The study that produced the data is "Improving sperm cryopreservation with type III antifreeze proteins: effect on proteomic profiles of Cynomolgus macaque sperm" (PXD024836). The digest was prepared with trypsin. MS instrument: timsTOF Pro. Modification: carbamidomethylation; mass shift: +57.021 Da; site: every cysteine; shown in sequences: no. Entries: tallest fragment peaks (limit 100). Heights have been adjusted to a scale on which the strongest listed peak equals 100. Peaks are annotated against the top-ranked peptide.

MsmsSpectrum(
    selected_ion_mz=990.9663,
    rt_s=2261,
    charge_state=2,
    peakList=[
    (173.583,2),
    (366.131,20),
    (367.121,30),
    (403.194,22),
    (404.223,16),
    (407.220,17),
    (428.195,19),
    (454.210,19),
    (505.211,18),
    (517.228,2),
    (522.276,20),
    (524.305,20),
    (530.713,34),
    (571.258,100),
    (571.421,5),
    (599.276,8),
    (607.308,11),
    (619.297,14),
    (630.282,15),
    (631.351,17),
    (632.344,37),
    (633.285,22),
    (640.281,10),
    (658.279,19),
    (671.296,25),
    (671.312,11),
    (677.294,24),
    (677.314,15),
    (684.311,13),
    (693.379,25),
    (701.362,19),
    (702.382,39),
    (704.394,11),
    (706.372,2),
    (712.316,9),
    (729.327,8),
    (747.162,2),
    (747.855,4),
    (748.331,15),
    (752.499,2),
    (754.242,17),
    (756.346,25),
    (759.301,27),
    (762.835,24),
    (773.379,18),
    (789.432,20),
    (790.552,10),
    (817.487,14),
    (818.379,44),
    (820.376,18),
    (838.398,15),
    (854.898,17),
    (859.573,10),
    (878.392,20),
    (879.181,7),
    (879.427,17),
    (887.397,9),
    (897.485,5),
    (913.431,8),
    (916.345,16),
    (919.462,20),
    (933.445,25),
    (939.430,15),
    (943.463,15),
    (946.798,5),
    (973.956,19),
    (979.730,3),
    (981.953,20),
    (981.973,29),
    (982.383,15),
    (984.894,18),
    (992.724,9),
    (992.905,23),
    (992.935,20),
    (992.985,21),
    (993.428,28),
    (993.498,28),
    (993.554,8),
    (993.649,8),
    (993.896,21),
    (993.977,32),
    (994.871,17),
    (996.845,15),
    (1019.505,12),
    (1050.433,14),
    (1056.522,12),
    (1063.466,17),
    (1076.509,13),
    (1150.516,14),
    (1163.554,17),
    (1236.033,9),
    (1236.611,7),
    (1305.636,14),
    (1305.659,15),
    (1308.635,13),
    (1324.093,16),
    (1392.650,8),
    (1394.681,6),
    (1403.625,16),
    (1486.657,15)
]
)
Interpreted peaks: {"404.223": "y4", "631.351": "y6", "702.382": "y7", "1019.505": "y10", "1076.509": "y11", "1163.554": "y12", "1305.636": "y14", "1392.650": "y15", "403.194": "b4", "818.379": "b8", "1063.466": "b11", "1150.516": "b12", "571.258": "b5-H2O", "729.327": "b7-H2O", "887.397": "b9-H2O", "981.973": "parent-H2O^2+"}
Best match: GPFTWSAASGTSEAQVSAAR
Match confidence: 99%
Modified residues: none
Elemental formula: C85H129N25O30
Theoretical neutral mass: 1979.9337 Da
Precursor mass error: -7.9 ppm
Explained intensity: 22%
Cleavages seen: 11 of 19
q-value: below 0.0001